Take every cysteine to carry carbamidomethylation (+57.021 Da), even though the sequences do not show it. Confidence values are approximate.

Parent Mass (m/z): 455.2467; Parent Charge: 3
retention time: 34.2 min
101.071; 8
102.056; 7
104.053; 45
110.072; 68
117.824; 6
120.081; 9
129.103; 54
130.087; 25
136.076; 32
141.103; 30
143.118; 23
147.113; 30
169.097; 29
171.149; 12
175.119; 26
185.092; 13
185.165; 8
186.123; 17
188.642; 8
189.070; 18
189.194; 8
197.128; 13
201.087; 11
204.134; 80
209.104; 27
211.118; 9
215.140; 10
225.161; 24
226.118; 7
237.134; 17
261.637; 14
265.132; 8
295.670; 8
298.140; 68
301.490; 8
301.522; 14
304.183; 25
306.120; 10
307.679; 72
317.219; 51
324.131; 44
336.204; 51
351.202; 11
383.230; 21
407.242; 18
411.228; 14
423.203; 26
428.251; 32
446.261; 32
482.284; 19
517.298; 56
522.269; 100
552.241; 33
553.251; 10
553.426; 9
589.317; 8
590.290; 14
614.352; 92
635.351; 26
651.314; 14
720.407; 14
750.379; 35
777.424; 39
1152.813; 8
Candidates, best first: {"VVHADIDPAEIGK": "99%"}
Precursor error: +2.9 ppm | Matched intensity: 65% | Backbone bonds with an ion: 10 of 12 | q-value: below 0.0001 | Precursor neutral mass: 1362.718 Da | Order not shown by the fragments: V1-H3
Matched peaks: 102.056 [imm(E)], 110.072 [imm(H)], 129.103 [y1-H2O], 130.087 [y1-NH3], 141.103 [internal PA-CO], 147.113 [y1], 169.097 [internal PA], 171.149 [a2], 186.123 [y2-H2O], 201.087 [internal AE], 204.134 [y2], 209.104 [internal HA], 237.134 [internal VH], 261.637 [b5++], 298.140 [internal PAE], 307.679 [y6++], 317.219 [y3], 324.131 [internal HAD], 336.204 [b3], 407.242 [b4], 428.251 [y4-H2O], 446.261 [y4], 517.298 [y5], 522.269 [b5], 614.352 [y6], 635.351 [b6], 750.379 [b7]

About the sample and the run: Sample origin: Streptomyces peucetius subsp. caesius. Peptides were produced with trypsin as the protease. Fragmentation: HCD; instrument: Q Exactive HF.